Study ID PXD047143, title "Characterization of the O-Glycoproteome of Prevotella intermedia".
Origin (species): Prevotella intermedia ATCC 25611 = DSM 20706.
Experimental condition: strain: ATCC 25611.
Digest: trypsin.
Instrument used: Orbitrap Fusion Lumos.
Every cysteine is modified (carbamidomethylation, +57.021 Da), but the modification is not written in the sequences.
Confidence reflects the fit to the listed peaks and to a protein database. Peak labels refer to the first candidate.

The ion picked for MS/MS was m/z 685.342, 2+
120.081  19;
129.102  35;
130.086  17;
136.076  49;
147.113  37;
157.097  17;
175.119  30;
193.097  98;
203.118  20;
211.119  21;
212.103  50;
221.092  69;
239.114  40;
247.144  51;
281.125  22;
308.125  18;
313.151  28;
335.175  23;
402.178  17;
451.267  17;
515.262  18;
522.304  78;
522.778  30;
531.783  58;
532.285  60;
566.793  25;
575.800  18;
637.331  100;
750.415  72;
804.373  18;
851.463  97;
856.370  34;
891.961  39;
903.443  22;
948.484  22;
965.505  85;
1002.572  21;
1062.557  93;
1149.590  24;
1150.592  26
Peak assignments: 175.119 y1, 451.267 y3, 522.304 y4, 637.331 y5, 750.415 y6, 851.463 y7, 965.505 y8, 1062.557 y9, 531.783 y9++, 1149.590 y10, 221.092 b2, 308.125 b3, 948.484 y8-NH3, 522.778 y9-H2O++, 193.097 a2, 212.103 int. PN, 313.151 int. PNT, 136.076 imm Y, 532.285 y9++ M+1, 1150.592 y10 M+1
Potential peptides:
- GYSPNTLDAYIR (prob. 99%)
Mods: none; Molecular formula: C61H92N16O20; Explained intensity: 68%; Cleavages seen: 9 of 11; Observed mass: 1368.669 Da